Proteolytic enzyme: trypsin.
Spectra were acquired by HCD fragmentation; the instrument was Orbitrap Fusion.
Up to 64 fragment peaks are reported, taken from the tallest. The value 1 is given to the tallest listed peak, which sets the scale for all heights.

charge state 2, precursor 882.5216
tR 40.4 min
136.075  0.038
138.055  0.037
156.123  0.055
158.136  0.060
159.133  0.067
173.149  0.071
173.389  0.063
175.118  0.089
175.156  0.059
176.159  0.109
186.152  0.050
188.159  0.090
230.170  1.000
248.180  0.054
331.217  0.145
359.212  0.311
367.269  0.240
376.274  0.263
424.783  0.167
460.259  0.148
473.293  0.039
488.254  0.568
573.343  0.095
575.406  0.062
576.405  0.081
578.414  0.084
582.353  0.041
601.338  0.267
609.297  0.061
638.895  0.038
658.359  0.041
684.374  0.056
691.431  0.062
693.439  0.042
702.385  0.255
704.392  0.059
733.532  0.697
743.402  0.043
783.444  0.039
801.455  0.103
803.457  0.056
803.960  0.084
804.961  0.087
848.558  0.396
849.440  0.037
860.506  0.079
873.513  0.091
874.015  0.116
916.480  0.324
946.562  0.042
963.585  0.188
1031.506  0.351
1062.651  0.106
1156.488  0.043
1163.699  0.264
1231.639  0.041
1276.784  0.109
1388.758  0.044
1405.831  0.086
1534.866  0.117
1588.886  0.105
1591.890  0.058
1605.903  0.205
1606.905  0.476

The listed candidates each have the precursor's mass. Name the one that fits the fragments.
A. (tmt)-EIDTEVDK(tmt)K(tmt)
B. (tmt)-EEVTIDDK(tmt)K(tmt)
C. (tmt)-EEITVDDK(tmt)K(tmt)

Answer: C
Tally of matched b and y ions: 8 for A, 13 for B and 18 for C.

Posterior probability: 0.99
Fragment assignments: tag ion (230.17) | y_2 (733.53) | b_2 (488.25) | y_3 (848.56) | b_7 (1031.51) | b_6 (916.48) | b_1 (359.21) | b_3 (601.34) | y_6 (1163.70) | y_1 (376.27) | b_4 (702.39) | y_4 (963.59) | a_2 (460.26) | a_1 (331.22) | parent-H2O^2+ M+1 (874.02) | y_7 (1276.78) | y_5 (1062.65) | b_5 (801.46) | a_3 (573.34) | parent-H2O^2+ (873.51) | y_8 (1405.83) | b_4-H2O (684.37) | b_8 (1388.76) | y_4-NH3 (946.56) | y_6^2+ (582.35) | b_5-H2O (783.44) | y_4-H2O^2+ (473.29) | y_7^2+ (638.90)